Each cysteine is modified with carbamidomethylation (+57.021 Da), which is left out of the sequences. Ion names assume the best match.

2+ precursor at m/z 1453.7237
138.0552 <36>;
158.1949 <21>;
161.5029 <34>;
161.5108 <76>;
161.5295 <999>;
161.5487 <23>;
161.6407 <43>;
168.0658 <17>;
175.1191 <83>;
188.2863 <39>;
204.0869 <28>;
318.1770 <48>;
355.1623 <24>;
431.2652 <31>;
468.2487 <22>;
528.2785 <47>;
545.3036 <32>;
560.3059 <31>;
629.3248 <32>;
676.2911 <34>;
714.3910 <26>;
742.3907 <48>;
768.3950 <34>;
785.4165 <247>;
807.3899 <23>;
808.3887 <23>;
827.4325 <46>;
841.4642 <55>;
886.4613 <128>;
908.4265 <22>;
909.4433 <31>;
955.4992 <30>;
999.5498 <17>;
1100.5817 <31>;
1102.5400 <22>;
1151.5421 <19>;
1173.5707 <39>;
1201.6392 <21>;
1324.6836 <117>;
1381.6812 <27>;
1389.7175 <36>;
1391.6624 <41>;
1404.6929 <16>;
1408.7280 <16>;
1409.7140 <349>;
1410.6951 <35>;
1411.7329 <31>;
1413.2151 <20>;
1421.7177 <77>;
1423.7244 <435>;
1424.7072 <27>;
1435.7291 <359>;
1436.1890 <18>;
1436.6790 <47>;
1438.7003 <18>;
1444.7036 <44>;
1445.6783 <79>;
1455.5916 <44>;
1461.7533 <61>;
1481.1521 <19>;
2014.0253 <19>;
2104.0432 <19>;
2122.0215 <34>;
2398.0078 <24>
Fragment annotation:
y3 +NGK	318.18
y4 +I	431.27
y5 +E	560.31
y7 +PQ	785.42
y8 +T	886.46
y9 +I	999.55
y10 +T	1100.58
y11 +T	1201.64
y13 +PY	1461.75
y21²⁺	1151.54
b6	742.39
b7 +V	841.46
b8 +N	955.50
b9 +M(+15.99)	1102.54
b10 +A	1173.57
b13 +GTN	1445.68
b19	2122.02
y7-NH3	768.40
b13-CH4SO	1381.68
b19-H2O	2104.04
a6	714.39
p-CH4SO²⁺	1421.72
p-H2O²⁺	1444.70
int(PQE)	355.16
int(PQEI)	468.25
Possible identities:
1. IVQTYHVNM(+15.99)AGTNPYTTITPQEINGK 99%
Modified residues: oxidation on M9; Chemical formula: C127H200N34O42S; Precursor mass error: +1.7 ppm; Explained intensity: 27%; Protein: Alpha-actinin-1 (ACTN1, P12814); Location: 578-603; Observed mass: 2905.433 Da

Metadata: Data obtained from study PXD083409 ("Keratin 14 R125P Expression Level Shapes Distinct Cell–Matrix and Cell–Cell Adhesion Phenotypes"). In terms of species, the sample is from Homo sapiens. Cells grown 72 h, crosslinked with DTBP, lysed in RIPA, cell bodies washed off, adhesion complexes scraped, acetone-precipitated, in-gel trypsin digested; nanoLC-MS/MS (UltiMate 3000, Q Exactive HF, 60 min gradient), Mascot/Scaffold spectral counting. Cleavage enzyme: trypsin. These spectra were measured on Q Exactive HF.